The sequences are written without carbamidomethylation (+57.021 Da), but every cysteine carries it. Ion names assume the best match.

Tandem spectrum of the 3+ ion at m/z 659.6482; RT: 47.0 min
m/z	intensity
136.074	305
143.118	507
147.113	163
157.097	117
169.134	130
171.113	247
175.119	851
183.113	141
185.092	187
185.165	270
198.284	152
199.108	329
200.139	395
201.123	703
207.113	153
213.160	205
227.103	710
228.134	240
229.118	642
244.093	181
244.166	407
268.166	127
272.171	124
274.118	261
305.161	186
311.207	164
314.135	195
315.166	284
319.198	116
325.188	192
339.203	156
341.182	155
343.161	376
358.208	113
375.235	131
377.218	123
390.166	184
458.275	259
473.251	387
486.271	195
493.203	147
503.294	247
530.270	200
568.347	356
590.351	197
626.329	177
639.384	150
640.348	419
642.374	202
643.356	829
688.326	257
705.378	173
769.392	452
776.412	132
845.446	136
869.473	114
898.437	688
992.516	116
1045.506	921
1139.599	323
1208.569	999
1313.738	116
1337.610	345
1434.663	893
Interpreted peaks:
m/z 175.119: y1
m/z 375.235: y3
m/z 503.294: y4
m/z 640.348: y5
m/z 769.392: y6
m/z 898.437: y7
m/z 1045.506: y8
m/z 1434.663: y11
m/z 229.118: b2
m/z 343.161: b3
m/z 358.208: y3-NH3
m/z 486.271: y4-NH3
m/z 201.123: a2
m/z 315.166: a3
m/z 157.097: int. SP-CO
m/z 185.092: int. SP
m/z 199.108: int. PE-CO
m/z 200.139: int. NI-CO
m/z 227.103: int. PE
m/z 228.134: int. NI
m/z 244.093: int. EN
m/z 314.135: int. SPE
m/z 390.166: int. PEY
m/z 136.074: immonium Y
Peptide call: VENISPEYFEEHQSLR (secure)
Modified residues: none | Chemical formula: C87H129N23O30 | Precursor mass error: -2.4 ppm | Explained intensity: 50% | Source protein: Putative rhoptry associated membrane antigen (A0A3Q0KHA7) | Protein positions: 607-622 | Species: Schistosoma mansoni | Order taken from the database: V1-E2, I4-S5, P6-Y8, S14-L15

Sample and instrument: The sample was taken from Schistosoma mansoni. Experimental condition: material: esophageal fragment; time: adult, 45 days after mouse infection. The protease used was trypsin.